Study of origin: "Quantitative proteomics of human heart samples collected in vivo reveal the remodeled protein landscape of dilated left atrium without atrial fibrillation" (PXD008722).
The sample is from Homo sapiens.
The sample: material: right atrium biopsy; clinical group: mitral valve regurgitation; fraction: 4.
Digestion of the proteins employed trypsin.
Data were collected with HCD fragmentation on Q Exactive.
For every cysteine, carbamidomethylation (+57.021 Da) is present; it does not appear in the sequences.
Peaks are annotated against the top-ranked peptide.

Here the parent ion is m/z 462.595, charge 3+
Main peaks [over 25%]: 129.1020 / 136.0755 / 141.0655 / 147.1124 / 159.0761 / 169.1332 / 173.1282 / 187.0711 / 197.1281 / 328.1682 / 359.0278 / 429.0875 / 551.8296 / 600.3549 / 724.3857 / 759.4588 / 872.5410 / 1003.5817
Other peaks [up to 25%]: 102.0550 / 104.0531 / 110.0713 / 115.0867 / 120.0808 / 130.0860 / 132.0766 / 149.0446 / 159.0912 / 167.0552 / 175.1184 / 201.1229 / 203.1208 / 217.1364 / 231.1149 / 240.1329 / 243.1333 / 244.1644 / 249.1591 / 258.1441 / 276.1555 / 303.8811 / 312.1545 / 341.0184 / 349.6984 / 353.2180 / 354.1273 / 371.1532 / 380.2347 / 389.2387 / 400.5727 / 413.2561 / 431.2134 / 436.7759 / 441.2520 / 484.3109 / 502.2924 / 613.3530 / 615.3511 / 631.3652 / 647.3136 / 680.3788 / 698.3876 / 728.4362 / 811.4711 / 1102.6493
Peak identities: 159.0761: a2; 1003.5817: y8; 187.0711: b2; 129.1020: y1-H2O; 600.3549: y10^2; 759.4588: y6; 551.8296: y9^2; 872.5410: y7; 328.1682: internal PVM; 147.1124: y1; 631.3652: y5; 130.0860: y1-NH3; 400.5727: y10^3; 258.1441: y2-H2O; 502.2924: y8^2; 389.2387: y3; 276.1555: y2; 613.3530: y5-H2O; 1102.6493: y9; 484.3109: y4-H2O; 102.0550: immonium E; 436.7759: y7^2; 312.1545: internal DPV; 698.3876: internal PVMIKE; 441.2520: internal PVMI; 380.2347: y6^2; 104.0531: immonium M
Peptide matches:
* ADPVMIKEILEK, probability 0.99
Mods: none
Chemical formula: C62H108N14O19S
Calculated mass: 1384.7636 Da
Matched intensity: 47%
Protein match: Glutamyl-tRNA(Gln) amidotransferase subunit B, mitochondrial (GATB, O75879)
Location: 542-553
Measured neutral mass: 1384.763 Da